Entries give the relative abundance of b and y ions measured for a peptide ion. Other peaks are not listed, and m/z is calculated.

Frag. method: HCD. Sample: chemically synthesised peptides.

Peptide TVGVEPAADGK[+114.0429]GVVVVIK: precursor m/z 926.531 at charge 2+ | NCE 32
<peaks>
147.113=0.270 "y1"
201.123=0.540 "b2"
258.145=0.620 "b3"
260.197=0.320 "y2"
357.213=0.190 "b4"
359.265=0.120 "y3"
458.334=0.140 "y4"
486.256=0.190 "b5"
557.402=0.130 "y5"
683.906=0.710 "y13++"
713.492=0.160 "y7"
826.473=0.080 "y16++"
1012.651=0.290 "y9"
1127.678=0.190 "y10"
1198.715=0.200 "y11"
1366.805=1.000 "y13"
1495.848=0.250 "y14"
</peaks>

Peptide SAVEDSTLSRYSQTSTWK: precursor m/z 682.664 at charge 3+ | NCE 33
<peaks>
147.113=0.160 "y1"
159.076=0.460 "b2"
258.145=0.190 "b3"
333.192=0.210 "y2"
387.187=0.030 "b4"
434.240=0.080 "y3"
502.214=0.010 "b5"
521.272=0.060 "y4"
578.791=0.010 "y9++"
622.320=0.140 "y5"
678.849=0.070 "y11++"
729.373=0.120 "y12++"
750.378=0.030 "y6"
772.889=0.430 "y13++"
830.402=0.750 "y14++"
837.410=0.040 "y7"
894.924=1.000 "y15++"
944.458=0.480 "y16++"
979.976=0.020 "y17++"
1000.473=0.030 "y8"
1243.607=0.030 "y10"
</peaks>

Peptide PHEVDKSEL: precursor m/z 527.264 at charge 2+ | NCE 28
<peaks>
132.102=0.040 "y1"
235.119=0.720 "b2"
364.162=0.130 "b3"
397.196=0.040 "b7++"
461.717=0.320 "b8++"
463.230=0.060 "b4"
476.271=0.050 "y4"
478.738=1.000 "y8++"
578.257=0.100 "b5"
591.298=0.100 "y5"
690.367=0.180 "y6"
706.352=0.120 "b6"
793.384=0.030 "b7"
819.409=0.530 "y7"
922.427=0.040 "b8"
956.468=0.100 "y8"
</peaks>

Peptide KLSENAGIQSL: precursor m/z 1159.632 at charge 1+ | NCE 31
<peaks>
347.193=0.140 "y3"
458.261=0.080 "b4"
643.341=0.390 "b6"
700.362=0.400 "b7"
702.378=0.070 "y7"
813.446=1.000 "b8"
941.505=0.460 "b9"
1028.537=0.200 "b10"
</peaks>

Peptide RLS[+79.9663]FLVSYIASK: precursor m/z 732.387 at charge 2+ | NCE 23
<peaks>
147.113=0.420 "y1"
234.145=0.940 "y2"
270.192=0.930 "b2"
305.182=0.880 "y3"
418.266=0.430 "y4"
437.191=0.230 "b3"
580.299=0.270 "b9++"
581.329=0.310 "y5"
615.818=0.320 "b10++"
659.334=0.300 "b11++"
668.361=1.000 "y6"
697.343=0.530 "b5"
767.430=0.330 "y7"
796.412=0.860 "b6"
880.514=0.260 "y8"
883.444=0.220 "b7"
1027.582=1.000 "y9"
1046.507=0.270 "b8"
1159.591=0.510 "b9"
1194.581=0.710 "y10"
1230.628=0.640 "b10"
</peaks>

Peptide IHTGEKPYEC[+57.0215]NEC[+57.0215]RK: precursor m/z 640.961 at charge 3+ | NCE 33
<peaks>
147.113=0.088 "y1"
251.150=1.000 "b2"
352.198=0.088 "b3"
433.684=0.059 "y6++"
463.245=0.088 "y3"
628.263=0.235 "y9++"
692.311=0.206 "y10++"
706.330=0.118 "y5"
785.343=0.235 "y12++"
835.867=0.765 "y13++"
866.361=0.177 "y6"
904.396=0.088 "y14++"
995.403=0.118 "y7"
1158.467=0.059 "y8"
1255.519=0.529 "y9"
</peaks>

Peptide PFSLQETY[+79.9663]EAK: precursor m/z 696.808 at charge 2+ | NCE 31
<peaks>
147.113=0.190 "y1"
218.150=0.200 "y2"
245.128=0.560 "b2"
332.160=0.570 "b3"
347.193=0.070 "y3"
445.245=0.070 "b4"
474.689=0.010 "y7++"
573.303=0.100 "b5"
590.222=0.170 "y4"
648.281=0.050 "y10++"
691.270=0.330 "y5"
702.346=0.050 "b6"
820.312=0.190 "y6"
948.371=0.100 "y7"
1046.423=0.030 "b8"
1061.455=0.310 "y8"
1148.487=1.000 "y9"
1175.466=0.050 "b9"
1246.503=0.030 "b10"
1295.556=0.280 "y10"
</peaks>

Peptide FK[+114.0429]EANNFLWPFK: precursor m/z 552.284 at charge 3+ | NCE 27
<peaks>
147.113=0.090 "y1"
289.160=0.050 "y4++"
294.181=0.110 "y2"
345.702=0.040 "y5++"
352.672=0.050 "b5++"
390.214=0.060 "b2"
391.234=0.940 "y3"
409.693=0.240 "b6++"
483.227=0.110 "b7++"
519.256=0.040 "b3"
577.313=1.000 "y4"
590.293=0.070 "b4"
632.809=0.020 "b9++"
633.319=0.020 "y10++"
690.397=1.000 "y5"
704.336=0.190 "b5"
818.379=0.660 "b6"
837.466=0.220 "y6"
951.509=0.050 "y7"
965.448=0.170 "b7"
1078.532=0.080 "b8"
</peaks>

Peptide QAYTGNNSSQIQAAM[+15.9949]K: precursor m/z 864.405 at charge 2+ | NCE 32
<peaks>
147.113=0.250 "y1"
200.103=0.890 "b2"
294.148=0.710 "y2"
363.166=0.930 "b3"
365.185=0.810 "y3"
436.222=1.000 "y4"
464.214=0.140 "b4"
521.235=0.050 "b5"
564.281=0.860 "y5"
604.290=0.030 "y11++"
632.801=0.030 "y12++"
677.365=0.510 "y6"
683.325=0.080 "y13++"
749.321=0.050 "b7"
764.857=0.060 "y14++"
800.375=0.040 "y15++"
805.424=0.220 "y7"
892.456=0.520 "y8"
923.385=0.040 "b9"
979.488=0.620 "y9"
1093.531=0.480 "y10"
1164.528=0.050 "b11"
1207.574=0.260 "y11"
1264.595=0.650 "y12"
1365.643=0.470 "y13"
1528.706=0.170 "y14"
</peaks>

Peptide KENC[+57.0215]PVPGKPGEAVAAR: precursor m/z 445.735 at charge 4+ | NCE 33
<peaks>
175.119=0.180 "y1"
246.156=0.030 "y2"
258.145=0.030 "b2"
266.613=0.040 "b4++"
315.139=0.030 "b5++"
317.193=0.070 "y3"
351.533=0.110 "y11+++"
372.188=0.060 "b3"
385.711=0.150 "y8++"
416.262=0.040 "y4"
449.759=0.120 "y9++"
478.270=0.070 "y10++"
487.299=0.080 "y5"
526.796=0.780 "y11++"
532.218=0.720 "b4"
616.341=0.030 "y6"
629.271=0.070 "b5"
673.363=0.100 "y7"
728.340=0.020 "b6"
770.416=1.000 "y8"
955.532=0.020 "y10"
</peaks>

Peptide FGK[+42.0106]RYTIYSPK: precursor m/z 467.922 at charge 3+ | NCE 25
<peaks>
147.113=0.030 "y1"
205.097=0.040 "b2"
244.166=0.120 "y2"
331.198=0.060 "y3"
347.687=0.030 "b5++"
375.203=0.040 "b3"
398.211=0.060 "b6++"
454.753=0.030 "b7++"
494.261=0.190 "y4"
514.282=0.050 "y8++"
579.801=0.020 "b9++"
599.335=0.220 "y9++"
607.345=0.140 "y5"
627.846=1.000 "y10++"
694.367=0.010 "b5"
708.393=0.050 "y6"
795.415=0.060 "b6"
908.499=0.020 "b7"
</peaks>

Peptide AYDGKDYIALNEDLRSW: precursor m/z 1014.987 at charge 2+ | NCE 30
<peaks>
205.097=0.011 "y1"
235.108=0.138 "b2"
292.129=0.032 "y2"
350.135=0.160 "b3"
407.156=0.085 "b4"
448.230=0.128 "y3"
535.251=0.160 "b5"
561.314=0.798 "y4"
650.278=0.426 "b6"
676.341=0.160 "y5"
805.384=0.128 "y6"
811.912=0.053 "y13++"
813.341=0.277 "b7"
840.423=0.149 "y14++"
869.426=0.053 "b15++"
897.936=0.085 "y15++"
912.942=0.021 "b16++"
919.427=0.468 "y7"
926.425=0.234 "b8"
979.468=0.043 "y16++"
997.463=0.117 "b9"
1032.511=0.404 "y8"
1103.548=1.000 "y9"
1110.547=0.064 "b10"
1216.632=0.362 "y10"
1224.589=0.011 "b11"
1379.695=0.277 "y11"
1468.659=0.032 "b13"
1494.722=0.340 "y12"
1679.839=0.021 "y14"
1794.866=0.021 "y15"
</peaks>